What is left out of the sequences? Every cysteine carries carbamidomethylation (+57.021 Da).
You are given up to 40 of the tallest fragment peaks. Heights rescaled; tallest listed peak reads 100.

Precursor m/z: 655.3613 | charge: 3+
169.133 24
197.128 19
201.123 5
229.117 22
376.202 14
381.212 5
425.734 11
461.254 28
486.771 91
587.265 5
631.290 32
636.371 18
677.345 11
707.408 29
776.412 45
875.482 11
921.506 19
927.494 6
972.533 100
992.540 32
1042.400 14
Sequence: VEAKPEPVAAPVVEDASKK [high, 90%]
Chemical formula: C87H146N22O29
Theoretical neutral mass: 1963.0626 Da
Precursor neutral mass: 1963.062 Da
Ion assignments:
y6	677.345
y7	776.412
y8	875.482
y9	972.533
y9²⁺	486.771
b2	229.117
b7²⁺	376.202
b8²⁺	425.734
b9	921.506
b9²⁺	461.254
b10	992.540
a2	201.123
int. PV-CO	169.133
int. PV	197.128

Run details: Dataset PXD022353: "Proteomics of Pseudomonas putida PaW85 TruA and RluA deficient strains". Sample organism: Pseudomonas putida KT2440. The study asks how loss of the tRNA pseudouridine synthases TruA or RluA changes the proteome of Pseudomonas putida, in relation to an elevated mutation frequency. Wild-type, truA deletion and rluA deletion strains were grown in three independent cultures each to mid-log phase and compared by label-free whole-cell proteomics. Enzyme: trypsin. The mass spectrometer used for acquisition was LTQ Orbitrap XL.